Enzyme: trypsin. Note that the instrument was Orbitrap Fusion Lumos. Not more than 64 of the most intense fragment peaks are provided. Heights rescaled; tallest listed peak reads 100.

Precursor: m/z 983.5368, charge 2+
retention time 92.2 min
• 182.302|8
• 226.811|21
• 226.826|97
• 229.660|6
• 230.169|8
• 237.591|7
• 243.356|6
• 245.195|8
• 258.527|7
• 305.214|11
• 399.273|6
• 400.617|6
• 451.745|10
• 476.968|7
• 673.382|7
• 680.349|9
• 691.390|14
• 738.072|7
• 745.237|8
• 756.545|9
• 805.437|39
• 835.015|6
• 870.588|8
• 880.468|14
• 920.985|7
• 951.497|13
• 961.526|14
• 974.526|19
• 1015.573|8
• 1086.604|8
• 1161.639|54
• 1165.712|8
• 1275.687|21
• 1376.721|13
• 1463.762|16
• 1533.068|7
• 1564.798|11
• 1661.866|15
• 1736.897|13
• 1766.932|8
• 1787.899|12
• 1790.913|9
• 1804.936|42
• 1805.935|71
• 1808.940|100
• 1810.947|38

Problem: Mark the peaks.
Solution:
mz,ion
680.349,y5
880.468,y7 +SI
951.497,y8 +A
1161.639,y10 +PI
1275.687,y11 +N
1376.721,y12 +T
1463.762,y13 +S
1564.798,y14 +T
691.390,b4
805.437,b5 +N
1015.573,b7 +PI
1086.604,b8 +A
673.382,b4-H2O
974.526,precursor-H2O++
305.214,tag ion

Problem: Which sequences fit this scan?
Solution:
#1 (tmtpro)-PTSTNPIASIFAWTR 0.99

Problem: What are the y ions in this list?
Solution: y5, y7, y8, y10, y11, y12, y13 and y14.

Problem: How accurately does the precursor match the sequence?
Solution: The calculated m/z comes out at 983.5395, for an error of -2.7 ppm.

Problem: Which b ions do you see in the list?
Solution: b4, b5, b7 and b8.

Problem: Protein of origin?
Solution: Isocitrate dehydrogenase [NADP] (icdA, Q6MH39), residues 323 to 337.